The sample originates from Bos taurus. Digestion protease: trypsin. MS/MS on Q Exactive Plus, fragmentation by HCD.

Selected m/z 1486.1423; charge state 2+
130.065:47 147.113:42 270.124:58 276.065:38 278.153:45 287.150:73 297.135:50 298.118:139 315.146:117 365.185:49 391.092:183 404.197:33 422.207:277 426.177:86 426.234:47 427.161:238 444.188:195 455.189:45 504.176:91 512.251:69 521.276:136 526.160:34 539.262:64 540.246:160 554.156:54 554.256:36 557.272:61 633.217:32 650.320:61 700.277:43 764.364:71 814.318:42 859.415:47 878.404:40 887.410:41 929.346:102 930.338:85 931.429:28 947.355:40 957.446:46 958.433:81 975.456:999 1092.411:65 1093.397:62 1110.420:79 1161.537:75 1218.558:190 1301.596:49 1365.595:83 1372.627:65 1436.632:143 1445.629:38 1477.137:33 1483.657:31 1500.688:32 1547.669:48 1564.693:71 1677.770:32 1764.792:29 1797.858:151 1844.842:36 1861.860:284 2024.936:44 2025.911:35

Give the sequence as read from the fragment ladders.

Precursor record: m/z 1486.1423 | charge 2+ | neutral mass 2970.270 Da.

From a start of water plus a proton (19.018), the y ions read from the C-terminal end:
y1 147.113: +128.095 = K
y2 278.153: +131.040 = M
y3 365.185: +87.032 = S
y4 422.207: +57.022 = G
y5 521.276: +99.069 = V
y6 650.320: +129.044 = E
y7 764.364: +114.044 = N
y8 878.404: +114.040 = N
y9 975.456: +97.052 = P
y10 1161.537: +186.081 = W
y11 1218.558: +57.021 = G
y12 1365.595: +147.037 = M(+15.99)
y13 1436.632: +71.037 = A
y14 1564.693: +128.061 = Q
y15 1677.770: +113.077 = L/I
y16 1764.792: +87.022 = S
y17 1861.860: +97.068 = P
y18 2024.936: +163.076 = Y
From the last y ion to the whole peptide (MH+): 946.34 = a stretch of undetermined residues

For the b series, read from the N-terminus and start from a proton (1.007):
b2 315.146: +314.139 = possibly Q + W (order not shown)
b3 444.188: +129.042 = E
b4 557.272: +113.084 = L/I
b 947.355: +390.083 = a stretch of undetermined residues
b 1110.420: +163.065 = Y

That gives <314.139>EL<390.083>YPSLQAM[Oxidation]GWPNNEVGSMK; these steps do not settle the rest. I and L are not distinguished.

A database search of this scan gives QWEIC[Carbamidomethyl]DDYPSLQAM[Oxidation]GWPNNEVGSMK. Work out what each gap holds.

314.139 = QW (calculated 314.138)
390.083 = C[Carbamidomethyl]DD (calculated 390.085)
Whole peptide: calculated 2970.262 Da, measured 2970.270.

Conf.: 99%
Fragment ions:
y9	975.456
y17	1861.860
y4	422.207
b3-17	427.161
b3	444.188
y11	1218.558
int. C[Carbamidomethyl]DD	391.092
b4-17	540.246
y17-64	1797.858
y13	1436.632
b2-17	298.118
y5	521.276
b2	315.146
b7-18	929.346
int. IC[Carbamidomethyl]DD	504.176
b3-18	426.177
b7-17	930.338
y12	1365.595
y9-17	958.433
b8	1110.420
y10	1161.537
a2	287.150
y7	764.364
y14	1564.693
b8-18	1092.411
y13-64	1372.627
b4-18	539.262
b8-17	1093.397
y6	650.320
b4	557.272
int. C[Carbamidomethyl]DDY	554.156
b2-18	297.135
y12-64	1301.596
y3	365.185
y14-17	1547.669
int. PSLQ	426.234
y9-18	957.446
y2	278.153
int. PNNE	455.189
y18	2024.936
b5-17	700.277
b6-18	814.318
y1	147.113
y8	878.404
b7	947.355
int. C[Carbamidomethyl]D	276.065
int. PNNEV	554.256
y17-17	1844.842
y4-18	404.197
prec-18^2	1477.137
y15	1677.770
y14-64	1500.688
y16	1764.792
y17^2	931.429